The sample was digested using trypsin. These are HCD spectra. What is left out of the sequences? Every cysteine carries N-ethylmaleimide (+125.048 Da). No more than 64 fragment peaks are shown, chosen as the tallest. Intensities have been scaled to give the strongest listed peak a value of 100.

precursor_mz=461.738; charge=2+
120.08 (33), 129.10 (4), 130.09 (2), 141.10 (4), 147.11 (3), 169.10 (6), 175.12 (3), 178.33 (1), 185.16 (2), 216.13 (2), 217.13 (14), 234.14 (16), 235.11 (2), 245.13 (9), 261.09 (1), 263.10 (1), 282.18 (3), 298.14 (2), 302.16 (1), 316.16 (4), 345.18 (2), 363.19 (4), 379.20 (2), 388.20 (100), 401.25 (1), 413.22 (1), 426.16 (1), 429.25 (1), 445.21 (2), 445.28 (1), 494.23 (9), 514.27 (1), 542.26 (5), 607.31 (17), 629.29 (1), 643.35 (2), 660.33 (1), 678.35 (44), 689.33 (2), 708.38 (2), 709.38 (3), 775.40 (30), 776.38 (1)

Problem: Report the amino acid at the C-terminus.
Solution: Residue: lysine (K).

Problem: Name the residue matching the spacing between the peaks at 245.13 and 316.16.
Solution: The observed gap, 71.03, agrees with the residue mass of alanine (A), 71.04.

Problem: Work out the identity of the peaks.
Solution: 120.08 [imm F], 129.10 [y1-H2O+], 130.09 [y1-NH3+], 141.10 [internal PA-CO], 147.11 [y1+], 169.10 [internal PA], 216.13 [y2-H2O+], 217.13 [a2+], 234.14 [y2+], 245.13 [b2+], 261.09 [internal ME], 282.18 [internal PAL], 316.16 [b3+], 345.18 [y3-H2O+], 363.19 [y3+], 379.20 [y7-H2O++], 388.20 [y7++], 401.25 [a4+], 413.22 [internal PALM], 429.25 [b4+], 445.21 [internal ALME], 494.23 [y4+], 542.26 [internal PALME], 607.31 [y5+], 629.29 [internal PALMES], 660.33 [y6-H2O+], 678.35 [y6+], 689.33 [b6+], 775.40 [y7+]

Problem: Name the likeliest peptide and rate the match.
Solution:
* FPALMESK (prob. 0.99)

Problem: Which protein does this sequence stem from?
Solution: Capsular associated protein (FGENESH: predicted gene_6.352, A0A0K3CCT8, Rhodotorula toruloides), residues 617 to 624; it is shared, with other genes numbering 2.

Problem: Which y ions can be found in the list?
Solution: y1, y2, y3, y4, y5, y6 and y7.

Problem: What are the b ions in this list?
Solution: b2, b3, b4 and b6.

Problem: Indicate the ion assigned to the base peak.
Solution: The peak at m/z 388.20 is the ion y7++, which here means the last 7 residues (PALMESK), charge 2+.